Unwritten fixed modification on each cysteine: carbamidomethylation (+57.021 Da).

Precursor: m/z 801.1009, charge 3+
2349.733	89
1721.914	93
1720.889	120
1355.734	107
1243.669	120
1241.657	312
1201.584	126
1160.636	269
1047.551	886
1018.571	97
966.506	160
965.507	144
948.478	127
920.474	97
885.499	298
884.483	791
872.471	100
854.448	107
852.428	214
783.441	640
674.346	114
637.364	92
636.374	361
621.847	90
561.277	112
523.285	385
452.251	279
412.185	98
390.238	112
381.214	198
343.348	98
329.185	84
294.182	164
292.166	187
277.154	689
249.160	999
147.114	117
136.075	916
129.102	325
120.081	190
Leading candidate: YLLYKPTFSQLYTFLAASFK
How sure: 0.99
Alternatives: none
PTMs: none | Elemental formula: C120H173N23O29 | Calculated monoisotopic mass: 2400.2770 Da | Precursor error: +1.6 ppm | Explained intensity: 79% | Backbone bonds with an ion: 13 of 19 | Precursor neutral mass: 2400.281 Da | Stretches of unproven order: Y1-L2, Y4-K5, P6-Q10
Assigned peaks: 147.114 [y1 +K], 294.182 [y2 +F], 381.214 [y3 +S], 452.251 [y4 +A], 523.285 [y5 +A], 636.374 [y6 +L], 783.441 [y7 +F], 884.483 [y8 +T], 1047.551 [y9 +Y], 1160.636 [y10 +L], 1720.889 [y15], 277.154 [b2 +YL], 390.238 [b3 +L], 1241.657 [b10], 129.102 [y1-H2O], 852.428 [y15-NH3 2+], 249.160 [a2], 292.166 [internal-YK], 329.185 [internal-SQL], 412.185 [internal-YTF], 120.081 [immonium F], 136.075 [immonium Y]

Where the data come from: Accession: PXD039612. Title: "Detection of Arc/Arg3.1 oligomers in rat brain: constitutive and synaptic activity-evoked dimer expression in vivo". The biological material was derived from Rattus norvegicus. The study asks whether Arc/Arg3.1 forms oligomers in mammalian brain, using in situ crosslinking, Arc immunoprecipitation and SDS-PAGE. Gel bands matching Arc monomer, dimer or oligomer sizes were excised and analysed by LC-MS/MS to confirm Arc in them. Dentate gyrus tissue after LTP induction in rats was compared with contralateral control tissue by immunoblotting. The digestion used trypsin. Run on Orbitrap Exploris 480, fragmented with HCD.